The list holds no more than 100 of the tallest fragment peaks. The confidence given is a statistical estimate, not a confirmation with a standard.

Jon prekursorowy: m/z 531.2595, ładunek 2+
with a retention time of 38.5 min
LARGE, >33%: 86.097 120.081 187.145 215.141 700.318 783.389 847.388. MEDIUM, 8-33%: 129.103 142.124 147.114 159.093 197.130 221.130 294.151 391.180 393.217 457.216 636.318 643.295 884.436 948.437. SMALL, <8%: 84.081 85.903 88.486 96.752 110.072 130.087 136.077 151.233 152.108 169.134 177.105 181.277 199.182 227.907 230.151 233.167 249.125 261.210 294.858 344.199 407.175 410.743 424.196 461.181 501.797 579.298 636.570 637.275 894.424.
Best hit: ITFGWYM(+15.99)K 0.99
PTMs: oxidation on M7
Molecular formula: C52H72N10O12S
Mass error: -0.7 ppm
Share of listed intensity explained: 87%
Bond coverage: 7 of 7
Observed mass: 1060.504 Da
Residues the ladder does not order: none
Peaks accounted for: {"Imm-K-NH3": 84.08, "Imm-L/I": 86.10, "Imm-F": 120.08, "y1-H2O+": 129.10, "y1-NH3+": 130.09, "Imm-Y": 136.08, "y1+": 147.11, "Imm-W": 159.09, "a2+": 187.15, "b2-H2O+": 197.13, "b2+": 215.14, "TF-CO internal": 221.13, "y2-CH4SO+": 230.15, "TF internal": 249.13, "y2+": 294.15, "b3-H2O+": 344.20, "FGW internal": 391.18, "y3-CH4SO+": 393.22, "GWY internal": 407.18, "y6++": 424.20, "y3+": 457.22, "y4-CH4SO+": 579.30, "y5-CH4SO+": 636.32, "y4+": 643.30, "y5+": 700.32, "y6-CH4SO+": 783.39, "y6+": 847.39, "y7-CH4SO+": 884.44, "y7+": 948.44}

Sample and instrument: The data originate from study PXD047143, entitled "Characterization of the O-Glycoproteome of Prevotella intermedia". The sample derives from Prevotella intermedia ATCC 25611 = DSM 20706. Recorded for this sample: strain: ATCC 25611. Enzyme: trypsin. The instrument in this experiment was Orbitrap Fusion Lumos.